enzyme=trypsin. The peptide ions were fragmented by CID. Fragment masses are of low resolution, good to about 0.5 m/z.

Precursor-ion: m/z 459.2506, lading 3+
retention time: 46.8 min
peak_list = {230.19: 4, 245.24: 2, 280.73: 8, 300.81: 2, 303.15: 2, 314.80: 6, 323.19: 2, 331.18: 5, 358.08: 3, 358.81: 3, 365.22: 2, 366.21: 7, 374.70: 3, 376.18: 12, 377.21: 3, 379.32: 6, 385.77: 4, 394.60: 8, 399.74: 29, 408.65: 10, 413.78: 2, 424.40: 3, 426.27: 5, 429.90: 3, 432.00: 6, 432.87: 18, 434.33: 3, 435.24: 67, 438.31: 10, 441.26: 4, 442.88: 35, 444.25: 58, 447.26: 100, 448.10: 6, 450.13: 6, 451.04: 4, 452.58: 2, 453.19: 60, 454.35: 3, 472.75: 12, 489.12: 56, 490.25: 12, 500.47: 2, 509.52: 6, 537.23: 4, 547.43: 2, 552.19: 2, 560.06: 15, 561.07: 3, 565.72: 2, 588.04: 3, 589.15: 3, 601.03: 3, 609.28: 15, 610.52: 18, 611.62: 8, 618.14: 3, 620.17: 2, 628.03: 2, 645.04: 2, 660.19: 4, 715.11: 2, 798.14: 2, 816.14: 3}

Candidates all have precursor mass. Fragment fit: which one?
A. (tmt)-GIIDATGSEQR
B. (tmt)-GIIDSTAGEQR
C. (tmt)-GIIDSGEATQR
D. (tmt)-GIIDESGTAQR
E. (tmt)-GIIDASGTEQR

Option: B; peptide: (tmt)-GIIDSTAGEQR.

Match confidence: 0.99
What each peak is: 280.73 y5++; 303.15 y2+; 399.74 b6-H2O++; 408.65 b6++; 435.24 b7-H2O++; 444.25 b7++; 453.19 p-H2O+++; 472.75 b8++; 489.12 y4+; 490.25 y4+ isotope; 560.06 y5+; 561.07 y5+ isotope; 715.11 b5+